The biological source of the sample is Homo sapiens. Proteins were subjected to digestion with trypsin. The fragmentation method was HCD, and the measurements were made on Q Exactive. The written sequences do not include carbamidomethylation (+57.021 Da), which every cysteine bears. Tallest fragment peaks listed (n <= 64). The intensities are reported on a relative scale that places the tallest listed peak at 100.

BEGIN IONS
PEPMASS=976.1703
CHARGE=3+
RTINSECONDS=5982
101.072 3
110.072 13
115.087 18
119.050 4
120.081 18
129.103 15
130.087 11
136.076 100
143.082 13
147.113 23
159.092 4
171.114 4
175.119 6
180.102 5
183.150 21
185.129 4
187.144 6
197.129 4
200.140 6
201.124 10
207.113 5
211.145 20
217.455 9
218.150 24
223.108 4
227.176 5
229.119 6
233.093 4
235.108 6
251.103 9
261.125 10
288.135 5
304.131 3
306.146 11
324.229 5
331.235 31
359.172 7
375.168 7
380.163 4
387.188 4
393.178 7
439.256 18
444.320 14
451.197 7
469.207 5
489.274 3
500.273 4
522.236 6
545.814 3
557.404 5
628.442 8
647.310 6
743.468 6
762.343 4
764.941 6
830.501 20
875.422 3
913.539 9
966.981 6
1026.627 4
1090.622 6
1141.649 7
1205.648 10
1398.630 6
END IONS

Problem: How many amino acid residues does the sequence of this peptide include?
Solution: Its length is 26 residues.

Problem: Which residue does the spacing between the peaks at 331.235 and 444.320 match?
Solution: The match is leucine or isoleucine (L/I): gap 113.085, residue mass 113.084.

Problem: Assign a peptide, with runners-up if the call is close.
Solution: AAYSFYNIHTETPLLDLM[Oxidation]SDALILAK
Probability: 0.99

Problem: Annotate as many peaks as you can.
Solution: {"147.11": "y1", "218.15": "y2", "331.24": "y3", "444.32": "y4", "557.40": "y5", "628.44": "y6", "743.47": "y7", "830.50": "y8", "489.27": "y9(2+)", "1090.62": "y10", "545.81": "y10(2+)", "1205.65": "y11", "764.94": "y14(2+)", "143.08": "b2", "306.15": "b3", "393.18": "b4", "1398.63": "b12", "129.10": "y1-18", "130.09": "y1-17", "200.14": "y2-18", "201.12": "y2-17", "913.54": "y9-64", "1026.63": "y10-64", "1141.65": "y11-64", "288.14": "b3-18", "375.17": "b4-18", "522.24": "b5-18", "966.98": "b17-17(2+)", "115.09": "a2", "183.15": "internal-PL-28", "185.13": "internal-AL", "207.11": "internal-AY-28", "211.15": "internal-PL", "223.11": "internal-YS-28", "227.18": "internal-LL", "229.12": "internal-LD", "233.09": "internal-YS-18", "235.11": "internal-AY", "251.10": "internal-YS", "261.13": "internal-LM[Oxidation]", "324.23": "internal-PLL", "387.19": "internal-SDAL", "439.26": "internal-PLLD", "469.21": "internal-AYSF", "110.07": "immonium H", "120.08": "immonium F", "136.08": "immonium Y"}